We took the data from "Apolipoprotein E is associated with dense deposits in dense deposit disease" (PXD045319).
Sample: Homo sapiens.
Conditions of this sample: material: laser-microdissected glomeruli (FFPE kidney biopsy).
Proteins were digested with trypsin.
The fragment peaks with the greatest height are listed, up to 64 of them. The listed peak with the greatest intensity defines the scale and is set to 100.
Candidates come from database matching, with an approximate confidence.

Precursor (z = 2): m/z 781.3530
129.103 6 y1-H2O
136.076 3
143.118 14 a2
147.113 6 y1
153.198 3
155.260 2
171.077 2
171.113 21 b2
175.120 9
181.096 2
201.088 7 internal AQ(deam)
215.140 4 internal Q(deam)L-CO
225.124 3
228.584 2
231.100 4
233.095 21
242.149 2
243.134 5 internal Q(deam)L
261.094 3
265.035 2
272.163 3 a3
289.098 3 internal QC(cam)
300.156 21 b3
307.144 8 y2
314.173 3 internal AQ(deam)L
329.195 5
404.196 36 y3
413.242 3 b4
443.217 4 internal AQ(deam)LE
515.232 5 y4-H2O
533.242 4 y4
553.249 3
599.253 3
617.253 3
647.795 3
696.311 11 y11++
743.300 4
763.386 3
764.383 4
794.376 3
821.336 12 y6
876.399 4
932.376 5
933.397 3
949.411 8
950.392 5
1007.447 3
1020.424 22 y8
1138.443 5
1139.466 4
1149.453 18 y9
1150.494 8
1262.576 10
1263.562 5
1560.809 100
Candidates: {"VAQ(deam)LEAQC(cam)QEPC(cam)K": "very high"}
Modified residues: deamidation on Q3, carbamidomethylation on C8 and carbamidomethylation on C12
Elemental formula: C63H104N18O24S2
Monoisotopic mass: 1560.6912 Da
Explained intensity: 46%
Backbone bonds with an ion: 9 of 12
Organism: Homo sapiens
Measured neutral mass: 1560.691 Da
Residues the ladder does not order: V1-A2, A6-Q7, C8-Q9